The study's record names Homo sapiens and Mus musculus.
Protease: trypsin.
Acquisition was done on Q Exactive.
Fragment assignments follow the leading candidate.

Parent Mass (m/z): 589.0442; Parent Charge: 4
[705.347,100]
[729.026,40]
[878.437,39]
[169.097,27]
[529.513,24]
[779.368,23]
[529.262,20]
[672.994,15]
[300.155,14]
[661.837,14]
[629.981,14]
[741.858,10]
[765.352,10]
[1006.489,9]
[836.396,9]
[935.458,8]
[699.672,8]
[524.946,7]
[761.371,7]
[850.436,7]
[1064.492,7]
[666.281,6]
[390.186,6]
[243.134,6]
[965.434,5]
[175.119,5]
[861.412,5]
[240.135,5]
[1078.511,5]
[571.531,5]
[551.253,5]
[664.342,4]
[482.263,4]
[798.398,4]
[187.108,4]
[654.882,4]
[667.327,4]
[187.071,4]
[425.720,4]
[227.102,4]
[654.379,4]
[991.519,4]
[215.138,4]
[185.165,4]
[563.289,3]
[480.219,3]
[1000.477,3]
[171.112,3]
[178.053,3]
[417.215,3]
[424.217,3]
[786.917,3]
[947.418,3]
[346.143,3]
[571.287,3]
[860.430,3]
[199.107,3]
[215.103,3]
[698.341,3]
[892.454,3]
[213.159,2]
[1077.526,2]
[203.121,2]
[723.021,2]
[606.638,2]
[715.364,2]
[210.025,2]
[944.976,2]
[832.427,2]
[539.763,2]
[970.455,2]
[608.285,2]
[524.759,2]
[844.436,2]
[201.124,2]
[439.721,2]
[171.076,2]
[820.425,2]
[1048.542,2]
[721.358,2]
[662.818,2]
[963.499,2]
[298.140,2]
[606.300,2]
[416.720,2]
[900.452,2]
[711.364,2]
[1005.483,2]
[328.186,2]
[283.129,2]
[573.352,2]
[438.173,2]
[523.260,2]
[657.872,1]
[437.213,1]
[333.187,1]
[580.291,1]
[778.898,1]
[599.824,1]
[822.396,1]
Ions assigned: [(169.10, "b2"), (175.12, "y1"), (240.14, "b3"), (298.14, "APE internal"), (300.16, "EVA internal"), (333.19, "y3"), (416.72, "y7(2+)"), (524.95, "y13(3+)"), (529.26, "y18(4+)"), (529.51, "y18(4+) 13C"), (563.29, "y14(3+)"), (571.29, "y20(4+)"), (599.82, "y10-17(2+)"), (606.30, "y15(3+)"), (606.64, "y15(3+) 13C"), (629.98, "y16(3+)"), (657.87, "y11(2+)"), (672.99, "y17(3+)"), (705.35, "y18(3+)"), (729.03, "y19(3+)"), (761.37, "b14(2+)"), (786.92, "y13(2+)"), (832.43, "y7"), (844.44, "y14(2+)"), (935.46, "y16-18(2+)"), (1000.48, "y17-17(2+)")]
Suggested sequence: APAPEAEDEEVARRLWAESAR, 99%
Modifications: none | Calculated mass: 2352.1458 Da | Error: +0.8 ppm | Share of listed intensity explained: 50% | Cleavages seen: 12 of 20 | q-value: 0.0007 | From protein: Retinol dehydrogenase 13 (RDH13, Q8NBN7) | Residues: 295-315 | Taxon: Homo sapiens | Neutral mass: 2352.148 Da | Stretches of unproven order: V11-R14, L15-E18, S19-A20